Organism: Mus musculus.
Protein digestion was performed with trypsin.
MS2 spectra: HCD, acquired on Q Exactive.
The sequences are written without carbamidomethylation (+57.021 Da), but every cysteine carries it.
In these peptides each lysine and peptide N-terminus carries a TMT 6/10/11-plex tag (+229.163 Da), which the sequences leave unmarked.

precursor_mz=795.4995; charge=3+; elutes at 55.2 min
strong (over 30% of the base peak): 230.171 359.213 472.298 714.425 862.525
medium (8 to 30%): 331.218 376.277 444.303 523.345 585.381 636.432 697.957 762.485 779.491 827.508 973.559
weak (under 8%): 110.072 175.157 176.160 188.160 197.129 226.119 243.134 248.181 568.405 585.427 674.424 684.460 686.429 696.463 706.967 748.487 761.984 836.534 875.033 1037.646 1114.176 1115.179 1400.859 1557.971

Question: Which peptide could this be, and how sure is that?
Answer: EIIELPLKQPELFK, very strong, 99%

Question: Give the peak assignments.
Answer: 226.12 is int QP, 230.17 is tag ion, 243.13 is int IE, 331.22 is a1, 359.21 is b1, 376.28 is y1, 444.30 is a2, 472.30 is b2, 523.35 is y2, 568.41 is int PLK, 585.38 is b3, 636.43 is y3, 674.42 is y7^2+, 686.43 is a4, 696.46 is int PLKQ, 697.96 is b8^2+, 714.43 is b4, 761.98 is b9^2+, 762.49 is b9^2+ isotope, 779.49 is y9^2+, 827.51 is b5, 862.53 is y5, 875.03 is b11^2+, 973.56 is y6-NH3, 1037.65 is b7, 1557.97 is y9

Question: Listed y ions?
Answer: y1, y2, y3, y5, y7 and y9.

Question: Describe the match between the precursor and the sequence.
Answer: From the calculated m/z, 795.4972, an error of +2.8 ppm follows.

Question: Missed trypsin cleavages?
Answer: After K8; 1 in total.